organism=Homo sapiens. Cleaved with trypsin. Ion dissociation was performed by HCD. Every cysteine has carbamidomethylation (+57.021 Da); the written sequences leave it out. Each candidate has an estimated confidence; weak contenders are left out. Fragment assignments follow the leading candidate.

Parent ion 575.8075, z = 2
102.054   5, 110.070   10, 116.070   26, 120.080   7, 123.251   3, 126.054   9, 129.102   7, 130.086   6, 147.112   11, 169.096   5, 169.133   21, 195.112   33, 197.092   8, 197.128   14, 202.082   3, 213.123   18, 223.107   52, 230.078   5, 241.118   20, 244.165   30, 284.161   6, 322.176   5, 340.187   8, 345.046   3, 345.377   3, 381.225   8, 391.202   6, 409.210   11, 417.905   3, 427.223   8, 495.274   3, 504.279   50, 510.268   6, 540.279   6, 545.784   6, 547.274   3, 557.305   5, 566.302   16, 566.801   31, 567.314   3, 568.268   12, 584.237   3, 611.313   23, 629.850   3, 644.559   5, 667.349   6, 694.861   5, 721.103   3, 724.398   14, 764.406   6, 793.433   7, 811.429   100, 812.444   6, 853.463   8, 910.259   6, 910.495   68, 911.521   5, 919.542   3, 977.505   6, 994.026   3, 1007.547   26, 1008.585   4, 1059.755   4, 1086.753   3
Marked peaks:
147.112: y1
244.165: y2
381.225: y3
510.268: y4
611.313: y5
724.398: y6
811.429: y7
910.495: y8
1007.547: y9
504.279: y9²⁺
241.118: b2
340.187: b3
427.223: b4
129.102: y1-H2O
130.086: y1-NH3
495.274: y9-H2O²⁺
223.107: b2-H2O
322.176: b3-H2O
409.210: b4-H2O
116.070: a1
213.123: a2
566.801: parent-H2O²⁺
169.133: int. PV-CO
197.128: int. PV
284.161: int. PVS
102.054: imm E
110.070: imm H
Peptide matches:
1. [Acetyl]-TPVSITEHPK (confidence 99%)
Modified residues: acetylation on the N-terminus; Molecular formula: C51H83N13O17; Measured neutral mass: 1149.600 Da